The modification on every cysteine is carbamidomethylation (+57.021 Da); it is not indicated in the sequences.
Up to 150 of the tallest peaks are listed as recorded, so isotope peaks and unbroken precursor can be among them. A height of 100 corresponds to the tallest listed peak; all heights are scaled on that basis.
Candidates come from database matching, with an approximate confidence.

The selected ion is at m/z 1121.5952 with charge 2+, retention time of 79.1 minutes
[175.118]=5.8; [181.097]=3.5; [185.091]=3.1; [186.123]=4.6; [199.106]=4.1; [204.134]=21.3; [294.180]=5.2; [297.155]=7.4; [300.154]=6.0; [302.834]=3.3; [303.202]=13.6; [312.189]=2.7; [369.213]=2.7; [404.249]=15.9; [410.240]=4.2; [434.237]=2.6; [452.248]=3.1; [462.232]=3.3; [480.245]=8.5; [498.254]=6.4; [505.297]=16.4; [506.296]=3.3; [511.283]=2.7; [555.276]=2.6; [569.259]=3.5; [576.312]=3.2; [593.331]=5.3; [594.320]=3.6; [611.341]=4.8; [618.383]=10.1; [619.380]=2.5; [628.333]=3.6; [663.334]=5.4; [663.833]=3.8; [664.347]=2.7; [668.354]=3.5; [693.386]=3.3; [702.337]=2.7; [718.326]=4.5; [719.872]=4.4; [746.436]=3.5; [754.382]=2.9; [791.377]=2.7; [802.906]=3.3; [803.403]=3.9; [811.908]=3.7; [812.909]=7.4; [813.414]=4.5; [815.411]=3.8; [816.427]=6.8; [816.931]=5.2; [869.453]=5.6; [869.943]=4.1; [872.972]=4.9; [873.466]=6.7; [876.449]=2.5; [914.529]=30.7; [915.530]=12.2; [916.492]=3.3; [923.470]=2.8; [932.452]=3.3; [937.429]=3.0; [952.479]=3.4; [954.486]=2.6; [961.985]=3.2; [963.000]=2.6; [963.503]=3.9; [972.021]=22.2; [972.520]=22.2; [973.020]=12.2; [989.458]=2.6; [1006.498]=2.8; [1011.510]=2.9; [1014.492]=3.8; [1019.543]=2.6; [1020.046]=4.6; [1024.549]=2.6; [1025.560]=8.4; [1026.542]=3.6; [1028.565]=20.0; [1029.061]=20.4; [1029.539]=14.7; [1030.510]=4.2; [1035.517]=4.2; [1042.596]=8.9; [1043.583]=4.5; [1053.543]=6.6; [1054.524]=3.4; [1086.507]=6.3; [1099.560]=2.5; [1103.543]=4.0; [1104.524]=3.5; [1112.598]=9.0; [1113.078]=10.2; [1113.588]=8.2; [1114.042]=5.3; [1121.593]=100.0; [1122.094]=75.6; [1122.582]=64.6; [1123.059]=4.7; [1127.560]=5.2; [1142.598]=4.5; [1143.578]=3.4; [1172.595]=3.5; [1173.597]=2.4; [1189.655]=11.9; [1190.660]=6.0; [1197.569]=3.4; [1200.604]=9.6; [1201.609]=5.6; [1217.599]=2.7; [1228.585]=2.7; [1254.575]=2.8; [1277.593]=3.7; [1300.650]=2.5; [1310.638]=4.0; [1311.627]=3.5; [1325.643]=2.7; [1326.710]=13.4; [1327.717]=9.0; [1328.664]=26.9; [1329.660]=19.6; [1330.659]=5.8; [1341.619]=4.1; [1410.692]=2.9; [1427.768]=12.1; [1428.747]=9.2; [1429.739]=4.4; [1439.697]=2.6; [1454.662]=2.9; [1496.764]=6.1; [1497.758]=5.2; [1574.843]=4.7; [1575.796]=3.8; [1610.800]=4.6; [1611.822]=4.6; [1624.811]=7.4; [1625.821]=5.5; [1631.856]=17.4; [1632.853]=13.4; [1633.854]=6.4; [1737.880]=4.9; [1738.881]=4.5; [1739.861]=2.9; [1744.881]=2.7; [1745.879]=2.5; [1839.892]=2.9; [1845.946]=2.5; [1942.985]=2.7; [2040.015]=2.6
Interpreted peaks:
  204.134 y2 +GK
  303.202 y3 +V
  404.249 y4 +T
  505.297 y5 +T
  618.383 y6 +L
  746.436 y7 +Q
  914.529 y9 +PA
  1042.596 y10 +Q
  1189.655 y11 +F
  1326.710 y12 +H
  1427.768 y13 +T
  1574.843 y14 +F
  1631.856 y15 +G
  816.427 y15++
  872.972 y16++ +L
  972.021 y18++ +PT
  1028.565 y19++ +L
  300.154 b3 +ADL
  498.254 b5 +PT
  611.341 b6 +L
  668.354 b7 +G
  1053.543 b10 +FTH
  1200.604 b11 +F
  1328.664 b12 +Q
  1496.764 b14 +PA
  1624.811 b15 +Q
  812.909 b15++
  1737.880 b16 +L
  869.453 b16++
  1020.046 b19++ +TTV
  186.123 y2-H2O
  1025.560 y10-NH3
  963.503 y18-NH3++
  1019.543 y19-H2O++
  480.245 b5-H2O
  593.331 b6-H2O
  1035.517 b10-H2O
  1310.638 b12-H2O
  961.985 b18-NH3++
  1011.510 b19-NH3++
  1112.598 precursor-H2O++
  1113.078 precursor-NH3++
  1121.593 precursor++
  181.097 int. PT-H2O
  199.106 int. PT
  294.180 int. LPT-H2O
  297.155 int. QPA
  312.189 int. LPT
  369.213 int. PTLG
  410.240 int. PAQL
  506.296 y5 isotope
  619.380 y6 isotope
  813.414 b15++ isotope
  816.931 y15++ isotope
  873.466 y16++ isotope
  915.530 y9 isotope
  972.520 y18++ isotope
  973.020 y18++ 2nd isotope
  1029.061 y19++ isotope
  1113.588 precursor-NH3++ isotope
  1122.094 precursor++ isotope
  1190.660 y11 isotope
  1201.609 b11 isotope
  1327.717 y12 isotope
  1329.660 b12 isotope
  1330.659 b12 2nd isotope
  1497.758 b14 isotope
  1625.821 b15 isotope
  1632.853 y15 isotope
  1633.854 y15 2nd isotope
  1738.881 b16 isotope
First choice: ADLPTLGFTHFQPAQLTTVGK (high, 99%)
Modifications: none
Explained intensity: 69%
Bond coverage: 16 of 20
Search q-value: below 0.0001
Species: Mus musculus
Measured neutral mass: 2241.176 Da
Residues the ladder does not order: A1-D2, P4-T5, P13-A14, G20-K21

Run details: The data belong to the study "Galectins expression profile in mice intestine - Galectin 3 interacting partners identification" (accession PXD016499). Sample: Mus musculus. Experimental condition: strain: C57BL/6; material: jejunum enterocytes. Peptides were generated by digestion with trypsin. Precursor fragmentation: HCD.